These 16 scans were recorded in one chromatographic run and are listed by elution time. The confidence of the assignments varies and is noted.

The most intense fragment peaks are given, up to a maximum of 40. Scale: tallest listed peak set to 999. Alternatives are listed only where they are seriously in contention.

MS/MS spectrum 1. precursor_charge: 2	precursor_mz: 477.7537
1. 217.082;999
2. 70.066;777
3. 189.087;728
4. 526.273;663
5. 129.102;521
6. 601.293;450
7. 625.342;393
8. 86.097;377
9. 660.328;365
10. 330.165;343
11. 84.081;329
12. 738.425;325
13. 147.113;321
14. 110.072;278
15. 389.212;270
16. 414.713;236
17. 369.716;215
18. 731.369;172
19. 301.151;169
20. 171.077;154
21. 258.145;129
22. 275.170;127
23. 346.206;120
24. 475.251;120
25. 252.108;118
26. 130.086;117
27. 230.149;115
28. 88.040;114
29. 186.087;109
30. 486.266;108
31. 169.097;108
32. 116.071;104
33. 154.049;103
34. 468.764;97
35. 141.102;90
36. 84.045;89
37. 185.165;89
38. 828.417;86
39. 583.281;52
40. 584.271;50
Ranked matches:
1) SELVHNQK (confidence 0.99)
Chemical formula: C40H67N13O14
Precursor mass error: -0.2 ppm
Explained intensity: 63%
What each peak is: 84.045 (immonium E-H2O), 84.081 (immonium K-NH3), 86.097 (immonium L/I), 110.072 (immonium H), 129.102 (y1-H2O), 130.086 (y1-NH3), 147.113 (y1), 189.087 (a2), 217.082 (b2), 252.108 (int(HN)), 258.145 (y2-NH3), 275.170 (y2), 330.165 (b3), 369.716 (y6²⁺), 389.212 (y3), 526.273 (y4), 625.342 (y5), 738.425 (y6)
Likely also present: TKANADPAGQEAQK [z=3] - 230.149 (b2), 346.206 (y3), 475.251 (y4), 486.266 (b5), 601.293 (b6), 660.328 (y6), 731.369 (y7), 828.417 (y8)

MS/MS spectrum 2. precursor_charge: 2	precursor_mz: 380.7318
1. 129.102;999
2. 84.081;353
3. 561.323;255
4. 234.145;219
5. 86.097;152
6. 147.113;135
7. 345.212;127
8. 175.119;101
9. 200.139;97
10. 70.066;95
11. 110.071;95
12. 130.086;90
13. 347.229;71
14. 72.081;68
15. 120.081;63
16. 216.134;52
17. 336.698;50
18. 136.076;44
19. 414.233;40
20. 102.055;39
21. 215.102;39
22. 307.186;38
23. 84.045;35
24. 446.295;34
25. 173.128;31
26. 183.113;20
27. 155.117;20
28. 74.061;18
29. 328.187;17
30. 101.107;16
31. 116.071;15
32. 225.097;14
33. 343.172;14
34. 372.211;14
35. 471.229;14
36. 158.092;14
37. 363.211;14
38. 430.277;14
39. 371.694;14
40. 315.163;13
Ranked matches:
1) AKDVISK (confidence 0.99)
Chemical formula: C33H61N9O11
Precursor mass error: -0.0 ppm
Explained intensity: 80%
What each peak is: 72.081 (immonium V), 84.081 (immonium K-NH3), 86.097 (immonium L/I), 101.107 (immonium K), 129.102 (y1-H2O), 130.086 (y1-NH3), 147.113 (y1), 183.113 (b2-NH3), 200.139 (b2), 215.102 (int(DV)), 216.134 (y2-H2O), 234.145 (y2), 315.163 (b3), 328.187 (int(DVI)), 336.698 (y6-NH3²⁺), 345.212 (y6²⁺), 347.229 (y3), 414.233 (b4), 446.295 (y4), 561.323 (y5)

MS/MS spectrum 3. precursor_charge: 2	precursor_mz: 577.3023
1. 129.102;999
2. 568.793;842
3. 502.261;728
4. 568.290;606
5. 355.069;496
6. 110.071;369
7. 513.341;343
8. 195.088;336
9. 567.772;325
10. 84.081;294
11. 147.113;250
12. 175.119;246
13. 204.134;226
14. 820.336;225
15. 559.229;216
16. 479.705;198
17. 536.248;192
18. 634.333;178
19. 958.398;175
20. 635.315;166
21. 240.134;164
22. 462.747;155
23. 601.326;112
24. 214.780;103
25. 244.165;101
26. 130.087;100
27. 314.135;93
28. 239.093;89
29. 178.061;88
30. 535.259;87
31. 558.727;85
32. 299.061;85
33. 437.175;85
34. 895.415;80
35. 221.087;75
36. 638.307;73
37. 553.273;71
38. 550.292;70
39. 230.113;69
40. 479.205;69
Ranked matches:
1) QTSHVVPNSGK (confidence 0.99)
Chemical formula: C48H80N16O17
Precursor mass error: +1.1 ppm
Explained intensity: 60%
What each peak is: 84.081 (immonium K-NH3), 110.071 (immonium H), 129.102 (y1-H2O), 130.087 (y1-NH3), 147.113 (y1), 204.134 (y2), 230.113 (b2), 437.175 (b4-NH3), 462.747 (y9²⁺), 502.261 (y5), 535.259 (b5-H2O), 536.248 (b5-NH3), 553.273 (b5), 568.290 (parent-H2O²⁺), 568.793 (parent-NH3²⁺), 601.326 (y6), 634.333 (b6-H2O), 635.315 (b6-NH3)

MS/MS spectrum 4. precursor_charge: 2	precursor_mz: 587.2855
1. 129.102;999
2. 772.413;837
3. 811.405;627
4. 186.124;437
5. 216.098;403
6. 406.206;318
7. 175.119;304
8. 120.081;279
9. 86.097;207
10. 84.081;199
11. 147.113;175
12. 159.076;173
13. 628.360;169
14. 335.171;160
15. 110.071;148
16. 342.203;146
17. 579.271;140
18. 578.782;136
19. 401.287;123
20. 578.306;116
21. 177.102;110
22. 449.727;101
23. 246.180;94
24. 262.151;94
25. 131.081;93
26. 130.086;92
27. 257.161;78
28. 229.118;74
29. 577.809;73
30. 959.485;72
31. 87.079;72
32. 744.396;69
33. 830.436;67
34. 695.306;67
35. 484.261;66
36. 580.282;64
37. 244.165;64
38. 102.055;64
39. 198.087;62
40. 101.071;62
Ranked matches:
1) SAGFPTEHATR (confidence 0.99)
Chemical formula: C50H76N16O17
Precursor mass error: -0.8 ppm
Explained intensity: 33%
What each peak is: 102.055 (immonium E), 110.071 (immonium H), 120.081 (immonium F), 131.081 (a2), 159.076 (b2), 175.119 (y1), 198.087 (b3-H2O), 216.098 (b3), 406.206 (y7²⁺), 484.261 (y4), 811.405 (y7)

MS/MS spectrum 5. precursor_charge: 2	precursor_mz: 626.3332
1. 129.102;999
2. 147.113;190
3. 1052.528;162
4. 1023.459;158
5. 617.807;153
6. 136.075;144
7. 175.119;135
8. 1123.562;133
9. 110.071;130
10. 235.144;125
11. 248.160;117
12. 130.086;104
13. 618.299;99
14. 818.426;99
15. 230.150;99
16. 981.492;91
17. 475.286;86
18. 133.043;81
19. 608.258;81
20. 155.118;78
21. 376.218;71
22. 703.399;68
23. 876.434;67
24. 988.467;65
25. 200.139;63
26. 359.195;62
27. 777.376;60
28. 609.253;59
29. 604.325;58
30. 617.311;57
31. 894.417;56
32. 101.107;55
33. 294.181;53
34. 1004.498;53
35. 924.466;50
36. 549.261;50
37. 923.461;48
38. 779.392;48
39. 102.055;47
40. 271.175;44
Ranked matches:
1) KAAYDVEVQTK (confidence 0.99)
Chemical formula: C55H90N14O19
Precursor mass error: +0.9 ppm
Explained intensity: 66%
What each peak is: 101.107 (a1), 102.055 (immonium E), 129.102 (y1-H2O), 130.086 (y1-NH3), 136.075 (immonium Y), 147.113 (y1), 200.139 (b2), 230.150 (y2-H2O), 248.160 (y2), 271.175 (b3), 359.195 (y3-NH3), 376.218 (y3), 475.286 (y4), 549.261 (b5), 604.325 (y5), 703.399 (y6), 777.376 (b7), 818.426 (y7), 876.434 (b8), 981.492 (y8), 1004.498 (b9), 1052.528 (y9), 1123.562 (y10)

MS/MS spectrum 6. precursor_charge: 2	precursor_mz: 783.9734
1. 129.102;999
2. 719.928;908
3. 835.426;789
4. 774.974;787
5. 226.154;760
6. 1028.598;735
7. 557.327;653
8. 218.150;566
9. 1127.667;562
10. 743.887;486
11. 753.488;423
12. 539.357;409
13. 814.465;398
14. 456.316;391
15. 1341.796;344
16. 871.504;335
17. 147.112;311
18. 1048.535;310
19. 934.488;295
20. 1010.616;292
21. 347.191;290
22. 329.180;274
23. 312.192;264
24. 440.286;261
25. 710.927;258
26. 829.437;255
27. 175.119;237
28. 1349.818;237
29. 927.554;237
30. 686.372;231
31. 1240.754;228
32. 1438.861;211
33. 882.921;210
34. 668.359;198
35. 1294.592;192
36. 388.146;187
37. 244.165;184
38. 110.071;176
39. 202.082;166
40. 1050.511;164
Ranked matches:
1) KPTIVTIKEPIEAK (confidence 0.99)
Chemical formula: C72H127N17O21
Precursor mass error: -4.5 ppm
Explained intensity: 71%
What each peak is: 129.102 (y1-H2O), 147.112 (y1), 218.150 (y2), 226.154 (b2), 312.192 (int(PTI)), 329.180 (y3-H2O), 347.191 (y3), 440.286 (b4), 539.357 (b5), 557.327 (y5), 668.359 (y6-H2O), 686.372 (y6), 710.927 (b13²⁺), 719.928 (y13²⁺), 753.488 (b7), 774.974 (parent-H2O²⁺), 814.465 (y7), 927.554 (y8), 1010.616 (b9), 1028.598 (y9), 1127.667 (y10), 1240.754 (y11), 1341.796 (y12), 1349.818 (b12), 1438.861 (y13)

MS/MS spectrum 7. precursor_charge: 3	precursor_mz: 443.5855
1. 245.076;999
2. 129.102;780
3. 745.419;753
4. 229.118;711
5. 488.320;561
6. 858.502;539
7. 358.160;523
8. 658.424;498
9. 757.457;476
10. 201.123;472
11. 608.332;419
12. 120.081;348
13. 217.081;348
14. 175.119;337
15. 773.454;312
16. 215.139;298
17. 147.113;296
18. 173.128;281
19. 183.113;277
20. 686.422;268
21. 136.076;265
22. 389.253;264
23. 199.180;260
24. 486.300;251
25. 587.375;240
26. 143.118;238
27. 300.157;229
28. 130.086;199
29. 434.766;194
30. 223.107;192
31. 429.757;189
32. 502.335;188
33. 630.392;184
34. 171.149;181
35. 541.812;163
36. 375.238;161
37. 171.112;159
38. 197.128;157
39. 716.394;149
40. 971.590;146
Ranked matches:
1) IDELIDQINKK (confidence 0.99)
Chemical formula: C58H101N15O20
Precursor mass error: -0.0 ppm
Explained intensity: 45%
What each peak is: 129.102 (y1-H2O), 130.086 (y1-NH3), 147.113 (y1), 201.123 (a2), 229.118 (b2), 358.160 (b3), 389.253 (y3), 429.757 (y7²⁺), 486.300 (y8²⁺), 502.335 (y4), 541.812 (y9-H2O²⁺), 608.332 (y10²⁺), 630.392 (y5), 745.419 (y6), 858.502 (y7), 971.590 (y8)

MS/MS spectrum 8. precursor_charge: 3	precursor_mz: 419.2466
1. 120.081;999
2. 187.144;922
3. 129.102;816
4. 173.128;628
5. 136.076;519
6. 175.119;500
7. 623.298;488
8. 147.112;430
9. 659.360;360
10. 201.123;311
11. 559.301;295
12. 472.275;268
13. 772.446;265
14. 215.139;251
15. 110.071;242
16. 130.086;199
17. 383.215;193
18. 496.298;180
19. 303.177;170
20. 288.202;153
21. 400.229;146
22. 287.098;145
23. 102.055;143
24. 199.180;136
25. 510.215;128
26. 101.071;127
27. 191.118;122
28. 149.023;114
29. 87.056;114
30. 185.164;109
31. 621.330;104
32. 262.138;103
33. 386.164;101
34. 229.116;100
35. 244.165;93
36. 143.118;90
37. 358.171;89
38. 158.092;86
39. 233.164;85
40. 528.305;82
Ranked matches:
1) SLDLQKVPLDK (confidence 0.90)
Chemical formula: C56H98N14O18
Precursor mass error: -0.3 ppm
Explained intensity: 28%
What each peak is: 101.071 (immonium Q), 129.102 (y1-H2O), 130.086 (y1-NH3), 147.112 (y1), 173.128 (a2), 201.123 (b2), 262.138 (y2), 472.275 (y4), 528.305 (y9²⁺)

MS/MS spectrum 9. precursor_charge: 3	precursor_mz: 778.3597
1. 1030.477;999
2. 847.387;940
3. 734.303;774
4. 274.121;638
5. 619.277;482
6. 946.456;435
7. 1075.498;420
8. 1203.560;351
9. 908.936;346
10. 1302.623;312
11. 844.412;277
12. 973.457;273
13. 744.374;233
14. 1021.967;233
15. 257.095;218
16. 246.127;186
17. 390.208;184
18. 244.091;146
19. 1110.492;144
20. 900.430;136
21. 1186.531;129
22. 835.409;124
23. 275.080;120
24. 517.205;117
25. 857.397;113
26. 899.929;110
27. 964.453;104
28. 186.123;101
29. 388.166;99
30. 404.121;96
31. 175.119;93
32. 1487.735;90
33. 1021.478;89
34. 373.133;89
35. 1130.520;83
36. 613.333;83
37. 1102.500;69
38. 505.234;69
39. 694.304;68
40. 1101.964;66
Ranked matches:
1) LC[+57.0215]NEEEAGKVQEVLDNDNTR (confidence 0.99)
Chemical formula: C93H153N29O39S
Precursor mass error: -1.2 ppm
Explained intensity: 94%
What each peak is: 175.119 (y1), 186.123 (int(GK)), 244.091 (int(NE)), 246.127 (a2), 274.121 (b2), 275.080 (int(C[+57.0215]N)), 373.133 (int(NEE)), 388.166 (b3), 390.208 (y3), 404.121 (int(C[+57.0215]NE)), 505.234 (y4), 517.205 (b4), 619.277 (y5), 694.304 (b12²⁺), 734.303 (y6), 744.374 (y13²⁺), 835.409 (y15-H2O²⁺), 844.412 (y15²⁺), 847.387 (y7), 899.929 (y16-H2O²⁺), 900.430 (y16-H2O²⁺+i), 908.936 (y16²⁺), 946.456 (y8), 964.453 (y17-H2O²⁺), 973.457 (y17²⁺), 1021.478 (y18-H2O²⁺), 1021.967 (y18-NH3²⁺), 1030.477 (y18²⁺), 1075.498 (y9), 1110.492 (y19²⁺), 1130.520 (b10), 1186.531 (y10-NH3), 1203.560 (y10), 1302.623 (y11), 1487.735 (y13)

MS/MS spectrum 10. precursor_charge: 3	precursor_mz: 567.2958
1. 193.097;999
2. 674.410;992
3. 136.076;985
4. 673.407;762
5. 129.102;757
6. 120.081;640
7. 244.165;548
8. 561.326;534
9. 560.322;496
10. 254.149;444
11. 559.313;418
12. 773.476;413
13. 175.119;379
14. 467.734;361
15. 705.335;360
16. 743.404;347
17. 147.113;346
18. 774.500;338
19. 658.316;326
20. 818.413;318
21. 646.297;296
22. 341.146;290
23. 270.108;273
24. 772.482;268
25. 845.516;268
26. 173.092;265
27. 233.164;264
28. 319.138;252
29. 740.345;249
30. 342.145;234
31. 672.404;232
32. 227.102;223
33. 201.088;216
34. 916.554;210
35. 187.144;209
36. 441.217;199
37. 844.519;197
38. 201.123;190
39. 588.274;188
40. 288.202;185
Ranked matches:
1) GTILPETSIESHYPR (confidence 0.60)
What each peak is: 136.076 (immonium Y), 175.119 (y1), 244.165 (a3), 254.149 (b3-H2O), 658.316 (y11²⁺)

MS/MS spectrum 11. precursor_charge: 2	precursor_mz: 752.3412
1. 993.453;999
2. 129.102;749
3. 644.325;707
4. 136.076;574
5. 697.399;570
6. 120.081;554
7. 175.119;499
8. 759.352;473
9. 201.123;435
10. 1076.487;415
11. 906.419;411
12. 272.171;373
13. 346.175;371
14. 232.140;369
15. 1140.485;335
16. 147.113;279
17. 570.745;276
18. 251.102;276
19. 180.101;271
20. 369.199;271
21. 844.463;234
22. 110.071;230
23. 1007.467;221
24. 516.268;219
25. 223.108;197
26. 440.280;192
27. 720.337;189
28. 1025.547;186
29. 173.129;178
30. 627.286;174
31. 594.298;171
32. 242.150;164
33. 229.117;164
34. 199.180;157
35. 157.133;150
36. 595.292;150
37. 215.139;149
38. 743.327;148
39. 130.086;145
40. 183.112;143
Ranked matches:
1) YSIM[+15.9949]SFDGAFHGR (confidence 0.99)
Chemical formula: C67H94N18O20S
Precursor mass error: +4.4 ppm
Explained intensity: 67%
What each peak is: 110.071 (immonium H), 120.081 (immonium F), 136.076 (immonium Y), 173.129 (int(SI-CO)), 175.119 (y1), 183.112 (int(SI-H2O)), 201.123 (int(SI)), 223.108 (a2), 232.140 (y2), 251.102 (b2), 346.175 (b3-H2O), 369.199 (y3), 516.268 (y4), 570.745 (y10²⁺), 595.292 (y11-CH4SO²⁺), 627.286 (y11²⁺), 644.325 (y6), 720.337 (parent-CH4SO²⁺), 743.327 (parent-H2O²⁺), 759.352 (y7), 906.419 (y8), 993.453 (y9), 1076.487 (y10-CH4SO), 1140.485 (y10)

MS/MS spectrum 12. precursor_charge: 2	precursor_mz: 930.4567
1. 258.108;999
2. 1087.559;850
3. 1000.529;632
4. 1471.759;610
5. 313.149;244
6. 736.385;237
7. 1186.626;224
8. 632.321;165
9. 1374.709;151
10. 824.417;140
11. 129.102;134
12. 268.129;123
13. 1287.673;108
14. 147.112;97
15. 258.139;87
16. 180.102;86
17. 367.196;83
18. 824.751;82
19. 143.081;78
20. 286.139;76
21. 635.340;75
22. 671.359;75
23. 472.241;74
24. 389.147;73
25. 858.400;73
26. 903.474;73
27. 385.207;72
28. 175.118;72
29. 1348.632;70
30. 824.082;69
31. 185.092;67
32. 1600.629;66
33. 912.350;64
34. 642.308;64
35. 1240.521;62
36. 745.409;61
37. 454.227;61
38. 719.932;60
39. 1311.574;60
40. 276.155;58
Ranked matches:
1) AADMPSTVSPSAINLEEK (confidence 0.99)
Chemical formula: C78H130N20O30S
Precursor mass error: +0.3 ppm
Explained intensity: 77%
What each peak is: 129.102 (y1-H2O), 143.081 (b2), 147.112 (y1), 185.092 (int(PS)), 258.108 (b3), 268.129 (int(PST-H2O)), 276.155 (y2), 286.139 (int(PST)), 385.207 (int(PSTV)), 389.147 (b4), 472.241 (int(PSTVS)), 632.321 (y5), 635.340 (y12-H2O²⁺), 736.385 (y14²⁺), 745.409 (y6), 903.474 (y8), 1000.529 (y9), 1087.559 (y10), 1186.626 (y11), 1287.673 (y12), 1374.709 (y13), 1471.759 (y14)

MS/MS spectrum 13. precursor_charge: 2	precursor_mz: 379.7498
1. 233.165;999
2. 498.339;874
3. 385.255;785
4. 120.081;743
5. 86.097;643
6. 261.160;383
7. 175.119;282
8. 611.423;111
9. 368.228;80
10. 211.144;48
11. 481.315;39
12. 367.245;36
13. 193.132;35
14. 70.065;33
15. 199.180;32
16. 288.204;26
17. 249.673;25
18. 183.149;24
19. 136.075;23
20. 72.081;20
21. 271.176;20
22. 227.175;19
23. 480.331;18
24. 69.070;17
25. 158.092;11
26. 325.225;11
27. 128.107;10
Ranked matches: none found

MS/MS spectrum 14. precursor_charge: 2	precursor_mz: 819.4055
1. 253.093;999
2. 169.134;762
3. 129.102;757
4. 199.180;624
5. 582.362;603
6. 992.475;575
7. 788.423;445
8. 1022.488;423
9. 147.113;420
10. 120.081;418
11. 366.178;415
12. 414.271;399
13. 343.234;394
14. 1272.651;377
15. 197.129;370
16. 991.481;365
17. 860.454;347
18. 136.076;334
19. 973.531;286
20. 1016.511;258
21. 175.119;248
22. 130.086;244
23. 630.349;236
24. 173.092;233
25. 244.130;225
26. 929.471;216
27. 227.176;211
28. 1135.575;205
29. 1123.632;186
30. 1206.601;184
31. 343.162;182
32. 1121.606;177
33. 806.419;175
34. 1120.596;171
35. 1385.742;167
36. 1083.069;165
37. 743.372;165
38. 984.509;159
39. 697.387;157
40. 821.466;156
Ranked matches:
1) SSVDEFIYDPAPAVK (confidence 0.90)
Chemical formula: C75H112N16O25
Precursor mass error: -1.2 ppm
Explained intensity: 32%
What each peak is: 120.081 (immonium F), 129.102 (y1-H2O), 130.086 (y1-NH3), 136.076 (immonium Y), 147.113 (y1), 414.271 (y4), 582.362 (y6), 697.387 (y7), 860.454 (y8), 973.531 (y9), 1120.596 (y10), 1121.606 (y10+i)

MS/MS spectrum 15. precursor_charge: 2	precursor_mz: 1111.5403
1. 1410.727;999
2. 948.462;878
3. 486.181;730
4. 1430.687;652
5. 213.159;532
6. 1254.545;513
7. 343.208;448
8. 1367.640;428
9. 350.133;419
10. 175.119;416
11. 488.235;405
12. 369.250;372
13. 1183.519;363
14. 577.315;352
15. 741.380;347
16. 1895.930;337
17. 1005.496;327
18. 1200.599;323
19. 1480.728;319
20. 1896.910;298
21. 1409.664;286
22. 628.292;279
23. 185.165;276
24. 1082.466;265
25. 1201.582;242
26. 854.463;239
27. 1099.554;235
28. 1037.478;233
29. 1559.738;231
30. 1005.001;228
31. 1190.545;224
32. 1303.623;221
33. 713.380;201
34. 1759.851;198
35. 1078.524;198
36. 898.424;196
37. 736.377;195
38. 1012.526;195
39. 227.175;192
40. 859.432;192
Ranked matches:
1) DYAITVEPAFLDSENVDPAR (confidence 0.85)
Chemical formula: C98H148N24O35
Precursor mass error: +5.5 ppm
Explained intensity: 17%
What each peak is: 175.119 (y1), 343.208 (y3), 350.133 (b3), 1430.687 (y13), 1559.738 (y14), 1759.851 (y16)
Likely also present: AEDAAGLLLLATSTGDAEM[+15.9949]VEK [z=2] - 628.292 (b7), 741.380 (b8), 854.463 (b9), 1082.466 (y10), 1183.519 (y11), 1254.545 (y12), 1367.640 (y13), 1480.728 (y14)

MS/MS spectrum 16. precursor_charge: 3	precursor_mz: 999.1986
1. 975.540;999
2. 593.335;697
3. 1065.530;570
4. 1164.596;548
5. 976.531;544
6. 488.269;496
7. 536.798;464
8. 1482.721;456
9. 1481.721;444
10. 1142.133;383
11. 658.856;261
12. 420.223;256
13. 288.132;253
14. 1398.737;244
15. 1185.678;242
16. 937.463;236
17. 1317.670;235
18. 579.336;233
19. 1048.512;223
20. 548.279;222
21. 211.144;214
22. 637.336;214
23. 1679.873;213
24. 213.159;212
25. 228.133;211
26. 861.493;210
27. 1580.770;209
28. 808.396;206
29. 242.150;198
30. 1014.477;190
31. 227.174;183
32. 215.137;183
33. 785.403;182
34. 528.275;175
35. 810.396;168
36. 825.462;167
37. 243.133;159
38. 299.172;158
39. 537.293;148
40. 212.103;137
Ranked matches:
1) NGVVHLIQNPLMVVDTTVQEFIQSWK (confidence 0.90)
Chemical formula: C136H215N35O39S
Precursor mass error: +3.4 ppm
Explained intensity: 69%
What each peak is: 211.144 (int(PL)), 212.103 (int(NP)), 227.174 (int(LI)), 228.133 (int(VQ)), 242.150 (int(IQ)), 420.223 (y3), 488.269 (b9²⁺), 528.275 (b10-NH3²⁺), 536.798 (b10²⁺), 548.279 (y4), 593.335 (b11²⁺), 658.856 (b12²⁺), 861.493 (b8), 937.463 (y7), 975.540 (b9), 1048.512 (y8-NH3), 1065.530 (y8), 1164.596 (y9), 1185.678 (b11), 1398.737 (b13-NH3), 1481.721 (y12), 1482.721 (y12+i), 1580.770 (y13), 1679.873 (y14)

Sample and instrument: Taxonomy: Nasonia vitripennis. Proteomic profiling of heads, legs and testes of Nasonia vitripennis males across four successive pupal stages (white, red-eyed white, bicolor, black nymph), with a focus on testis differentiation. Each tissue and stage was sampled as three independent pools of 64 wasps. Proteolysis was carried out with trypsin. The experiment used Q Exactive HF as its mass spectrometer.